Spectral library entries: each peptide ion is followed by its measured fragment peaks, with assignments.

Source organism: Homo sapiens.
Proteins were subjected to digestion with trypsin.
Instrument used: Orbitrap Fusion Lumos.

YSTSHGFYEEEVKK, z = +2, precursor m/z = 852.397
147.112 296 y1
161.477 100
178.214 257
223.107 151 a2
225.096 134 SH internal
228.169 239 VK internal
233.091 134 b2-H2O
257.196 167 y2-H2O
275.206 640 y2
293.113 159 YE internal
334.141 192 b3-H2O
374.276 306 y3
444.401 145
530.229 165
548.250 267
558.223 230 b5-H2O
576.233 261 b5
626.222 133
633.301 357 y10^2
633.818 150
752.325 186
780.322 247 b7
834.421 199
843.365 216
843.887 226 parent-NH3^2
892.343 211
924.461 313 y7
1015.450 151
1071.531 180 y8
1072.436 288 b9
1128.554 999 y9
1129.542 450
1201.470 369 b10
1265.598 278 y10
1330.508 621 b11
1429.582 522 b12
Conf.: 99%